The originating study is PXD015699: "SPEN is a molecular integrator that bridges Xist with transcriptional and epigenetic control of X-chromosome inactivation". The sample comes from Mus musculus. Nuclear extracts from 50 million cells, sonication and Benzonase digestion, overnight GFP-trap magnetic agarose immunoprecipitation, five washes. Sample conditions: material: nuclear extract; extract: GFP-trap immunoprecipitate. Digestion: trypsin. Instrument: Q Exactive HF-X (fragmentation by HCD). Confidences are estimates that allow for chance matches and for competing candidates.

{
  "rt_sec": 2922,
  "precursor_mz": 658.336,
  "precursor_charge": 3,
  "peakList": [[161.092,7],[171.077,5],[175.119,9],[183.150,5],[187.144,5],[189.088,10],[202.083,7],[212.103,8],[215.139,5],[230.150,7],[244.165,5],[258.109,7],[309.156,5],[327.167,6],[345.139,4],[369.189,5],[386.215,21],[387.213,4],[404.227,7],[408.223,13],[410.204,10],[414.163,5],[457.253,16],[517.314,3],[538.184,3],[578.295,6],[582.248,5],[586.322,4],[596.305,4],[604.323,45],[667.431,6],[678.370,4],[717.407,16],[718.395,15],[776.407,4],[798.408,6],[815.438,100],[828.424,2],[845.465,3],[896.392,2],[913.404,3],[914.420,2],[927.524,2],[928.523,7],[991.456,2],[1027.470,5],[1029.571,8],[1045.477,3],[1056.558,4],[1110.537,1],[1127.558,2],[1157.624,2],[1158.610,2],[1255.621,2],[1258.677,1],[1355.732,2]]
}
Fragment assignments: y1 at 175.119 | y3 at 404.227 | y4 at 517.314 | y7 at 815.438 | y7 2+ at 408.223 | y8 at 928.523 | y9 at 1029.571 | y10 at 1157.624 | y11 at 1258.677 | y12 at 1355.732 | y12 2+ at 678.370 | b2 at 189.088 | b11 at 1045.477 | b13 at 1255.621 | y3-H2O at 386.215 | y7-NH3 at 798.408 | b2-H2O at 171.077 | b3-H2O at 258.109 | b4-H2O at 345.139 | b11-H2O at 1027.470 | a2 at 161.092 | internal TL-CO at 187.144 | internal NS at 202.083 | internal PN at 212.103 | internal TL at 215.139 | internal PTQ-H2O at 309.156 | internal PTQ at 327.167 | internal PAPTQT at 596.305
Call: STSSSPAPTQTLPNSITQR
Match confidence: secure
PTMs: none | Chemical formula: C81H137N25O32 | Calculated mass: 1971.9861 Da | Explained intensity: 59% | Bond coverage: 11 of 18 | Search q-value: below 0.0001 | Protein: Treacle protein (Tcof1, O08784) | Residues: 1124-1142 | Neutral mass: 1971.986 Da